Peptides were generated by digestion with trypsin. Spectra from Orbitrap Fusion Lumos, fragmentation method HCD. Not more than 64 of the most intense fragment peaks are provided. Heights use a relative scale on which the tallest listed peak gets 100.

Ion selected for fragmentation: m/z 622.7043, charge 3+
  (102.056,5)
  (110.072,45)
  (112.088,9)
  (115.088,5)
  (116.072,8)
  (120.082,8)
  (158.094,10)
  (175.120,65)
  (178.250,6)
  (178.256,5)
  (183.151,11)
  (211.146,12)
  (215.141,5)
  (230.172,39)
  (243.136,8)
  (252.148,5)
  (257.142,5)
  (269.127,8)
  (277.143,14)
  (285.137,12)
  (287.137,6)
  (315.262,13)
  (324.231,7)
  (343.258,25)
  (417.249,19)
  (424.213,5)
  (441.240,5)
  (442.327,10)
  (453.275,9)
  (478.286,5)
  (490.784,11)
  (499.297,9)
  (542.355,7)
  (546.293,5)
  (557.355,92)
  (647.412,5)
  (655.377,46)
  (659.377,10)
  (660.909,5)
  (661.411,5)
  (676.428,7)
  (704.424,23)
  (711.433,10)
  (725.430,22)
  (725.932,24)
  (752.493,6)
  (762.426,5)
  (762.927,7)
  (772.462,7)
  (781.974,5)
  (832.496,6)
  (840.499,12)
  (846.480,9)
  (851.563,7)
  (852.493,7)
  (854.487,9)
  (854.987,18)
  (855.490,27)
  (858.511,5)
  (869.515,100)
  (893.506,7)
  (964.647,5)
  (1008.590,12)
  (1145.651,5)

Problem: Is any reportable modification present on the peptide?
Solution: Yes. Modification list: a TMT 6/10/11-plex tag on the N-terminus.

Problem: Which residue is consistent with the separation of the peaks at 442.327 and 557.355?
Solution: Peak-to-peak difference 115.028; matches aspartate (D), residue mass 115.027.

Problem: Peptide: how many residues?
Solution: Number of residues: 13.

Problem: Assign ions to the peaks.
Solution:
ion	m/z
y7	869.515
b3	557.355
y1	175.120
y10^2	655.377
immonium H	110.072
cleaved tag	230.172
b1	343.258
b10^2 13C	725.932
b4	704.424
b10^2	725.430
y3	417.249
a1	315.262
internal FH	285.137
internal PL	211.146
y8-NH3	1008.590
b6-NH3^2	490.784
internal PL-CO	183.151
b2	442.327
y1-NH3	158.094
y5	659.377
b6^2	499.297
immonium R-NH3	112.088
internal PLLE	453.275
immonium F	120.082
internal LE	243.136
a4	676.428
y12^2 13C	762.927
y6	772.462
y7-NH3	852.493
internal PLL	324.231
y2-NH3	287.137
b9^2 13C	661.411
y4	546.293
internal LE-CO	215.141
internal FHR	441.240
b11^2	781.974
y12^2	762.426
internal FH-CO	257.142
b9^2	660.909
y9-NH3	1145.651
immonium E	102.056

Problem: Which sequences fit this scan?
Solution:
1. [TMT6plex]-IVDFHRPLLELER (prob. 99%)

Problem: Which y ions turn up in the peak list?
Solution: y1, y3, y4, y5, y6, y7, y10 and y12.

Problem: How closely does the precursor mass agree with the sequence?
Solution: That is an error of +9.9 ppm, since the calculated m/z is 622.6981.

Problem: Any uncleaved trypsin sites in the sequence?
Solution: The peptide contains none.

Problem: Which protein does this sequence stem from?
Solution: Ferric uptake regulator, Fur family (Dhaf_4078, B8FT71), residues 99 to 111.